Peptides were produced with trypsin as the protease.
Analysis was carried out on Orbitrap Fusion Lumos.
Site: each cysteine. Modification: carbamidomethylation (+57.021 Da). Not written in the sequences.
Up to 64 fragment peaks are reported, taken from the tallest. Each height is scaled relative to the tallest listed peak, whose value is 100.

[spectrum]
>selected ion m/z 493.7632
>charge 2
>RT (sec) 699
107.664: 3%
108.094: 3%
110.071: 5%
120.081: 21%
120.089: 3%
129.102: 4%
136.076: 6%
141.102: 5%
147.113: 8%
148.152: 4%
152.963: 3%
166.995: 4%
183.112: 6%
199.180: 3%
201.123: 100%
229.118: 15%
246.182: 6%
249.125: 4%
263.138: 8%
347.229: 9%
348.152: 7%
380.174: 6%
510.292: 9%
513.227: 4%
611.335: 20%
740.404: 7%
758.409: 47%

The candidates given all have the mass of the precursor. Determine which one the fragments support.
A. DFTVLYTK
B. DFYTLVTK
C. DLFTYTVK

DLFTYTVK, option C. Matching the b and y ions to the spectrum gives 1 for A, 2 for B and 7 for C.

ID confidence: 99%
Peaks accounted for: y_1+ +K = 147.113 | y_2+ +V = 246.182 | y_3+ +T = 347.229 | y_4+ +Y = 510.292 | y_5+ +T = 611.335 | y_6+ +F = 758.409 | b_2+ +DL = 229.118 | y_1-H2O+ = 129.102 | y_6-H2O+ = 740.404 | a_2+ = 201.123 | internal-FT = 249.125 | immonium F = 120.081 | immonium Y = 136.076